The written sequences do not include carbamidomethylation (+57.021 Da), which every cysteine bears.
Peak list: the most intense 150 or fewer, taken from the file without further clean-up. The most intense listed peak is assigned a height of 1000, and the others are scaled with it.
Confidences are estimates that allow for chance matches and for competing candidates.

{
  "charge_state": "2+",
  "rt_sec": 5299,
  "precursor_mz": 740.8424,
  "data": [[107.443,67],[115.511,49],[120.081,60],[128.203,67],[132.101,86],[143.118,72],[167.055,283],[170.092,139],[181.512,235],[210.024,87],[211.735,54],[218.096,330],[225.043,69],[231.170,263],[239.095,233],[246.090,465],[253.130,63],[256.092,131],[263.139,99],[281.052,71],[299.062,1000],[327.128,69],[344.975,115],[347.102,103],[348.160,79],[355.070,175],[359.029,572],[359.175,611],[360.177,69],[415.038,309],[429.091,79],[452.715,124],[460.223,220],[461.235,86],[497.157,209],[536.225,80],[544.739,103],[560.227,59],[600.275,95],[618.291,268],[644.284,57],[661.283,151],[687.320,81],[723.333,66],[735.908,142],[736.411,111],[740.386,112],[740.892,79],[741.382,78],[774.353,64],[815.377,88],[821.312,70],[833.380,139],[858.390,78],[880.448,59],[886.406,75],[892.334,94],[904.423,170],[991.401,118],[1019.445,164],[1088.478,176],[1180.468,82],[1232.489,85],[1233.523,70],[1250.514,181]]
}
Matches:
1. NMITGTSQADCAVL (high, 99%)
Elemental formula: C59H101N17O23S2
Theoretical neutral mass: 1479.6698 Da
Matched intensity: 33%
Cleavages seen: 9 of 13
Measured neutral mass: 1479.670 Da
Order not fixed by the main ion series: N1-M2, G5-T6, S7-Q8, C11-A12
Explained peaks:
359.175 b3
246.090 b2
218.096 a2
618.291 b6
231.170 y2
460.223 b4
1250.514 b12
904.423 b9
1019.445 b10
833.380 b8
347.102 internal ADC
600.275 b6-H2O
815.377 b8-H2O
132.101 y1
886.406 b9-H2O
360.177 b3 isotope

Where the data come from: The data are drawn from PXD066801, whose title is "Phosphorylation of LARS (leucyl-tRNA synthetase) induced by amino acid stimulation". The biological source of the sample is Homo sapiens. The study asks which post-translational modifications leucyl-tRNA synthetase (LARS) acquires when cells are stimulated with amino acids, linked to its lysosomal, mTORC1-activating role. FLAG-tagged LARS expressed in HEK293T cells was affinity-purified after 24 h amino acid starvation or after 1 h amino acid restimulation, and the LARS gel band was analysed for phosphorylation. Experimental condition: strain: HEK293T; material: cells; genotype: overexpression of FLAG-tagged LARS; extract: anti-FLAG affinity purification, in-gel digest of LARS band. The digestion used trypsin. Spectra were acquired on Orbitrap Eclipse.